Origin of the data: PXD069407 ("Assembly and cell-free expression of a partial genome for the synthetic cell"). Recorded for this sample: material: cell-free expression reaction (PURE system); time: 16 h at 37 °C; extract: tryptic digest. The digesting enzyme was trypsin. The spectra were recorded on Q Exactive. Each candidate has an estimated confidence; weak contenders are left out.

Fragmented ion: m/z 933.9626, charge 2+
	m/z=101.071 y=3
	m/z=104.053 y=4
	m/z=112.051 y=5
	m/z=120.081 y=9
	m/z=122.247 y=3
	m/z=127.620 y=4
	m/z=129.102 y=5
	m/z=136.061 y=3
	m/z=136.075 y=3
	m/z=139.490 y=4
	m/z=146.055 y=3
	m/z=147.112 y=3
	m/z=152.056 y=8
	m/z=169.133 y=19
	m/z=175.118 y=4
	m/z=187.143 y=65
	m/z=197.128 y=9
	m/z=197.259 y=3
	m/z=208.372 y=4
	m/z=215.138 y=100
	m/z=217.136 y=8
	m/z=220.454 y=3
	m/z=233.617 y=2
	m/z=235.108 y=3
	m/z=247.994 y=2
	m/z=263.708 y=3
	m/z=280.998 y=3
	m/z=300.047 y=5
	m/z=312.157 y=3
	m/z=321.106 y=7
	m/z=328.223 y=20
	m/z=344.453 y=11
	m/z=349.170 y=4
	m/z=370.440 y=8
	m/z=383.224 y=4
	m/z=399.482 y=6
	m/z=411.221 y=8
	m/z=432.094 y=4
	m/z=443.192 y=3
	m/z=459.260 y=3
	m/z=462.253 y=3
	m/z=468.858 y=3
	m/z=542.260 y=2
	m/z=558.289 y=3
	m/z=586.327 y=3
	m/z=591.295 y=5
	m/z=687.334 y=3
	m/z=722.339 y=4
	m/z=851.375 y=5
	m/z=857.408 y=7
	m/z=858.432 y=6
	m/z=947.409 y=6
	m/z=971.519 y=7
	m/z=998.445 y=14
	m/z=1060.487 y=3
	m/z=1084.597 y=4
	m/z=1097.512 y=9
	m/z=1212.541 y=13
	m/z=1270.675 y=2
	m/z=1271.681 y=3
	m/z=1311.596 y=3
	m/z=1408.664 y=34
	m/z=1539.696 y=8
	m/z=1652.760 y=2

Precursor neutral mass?
1865.911 Da, obtained as 2 × (m/z − 1.00728).

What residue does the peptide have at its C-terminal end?
K, lysine.

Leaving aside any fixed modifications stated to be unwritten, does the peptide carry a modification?
None to report.

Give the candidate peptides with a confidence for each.
TIIMPVDVFEMELSDK (firm, 99%)

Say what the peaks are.
mz,ion
147.112,y1
349.170,y3
462.253,y4
591.295,y5
722.339,y6
851.375,y7
998.445,y8
1097.512,y9
1212.541,y10
1311.596,y11
1408.664,y12
1539.696,y13
215.138,b2
328.223,b3
459.260,b4
129.102,y1-H2O
197.128,b2-H2O
187.143,a2
411.221,int. PVDV
443.192,int. MPVD
558.289,int. PVDVF
687.334,int. PVDVFE
104.053,immonium M
120.081,immonium F

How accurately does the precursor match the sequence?
Theoretical m/z 933.9650; mass error -2.6 ppm.

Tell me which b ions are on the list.
b2, b3 and b4.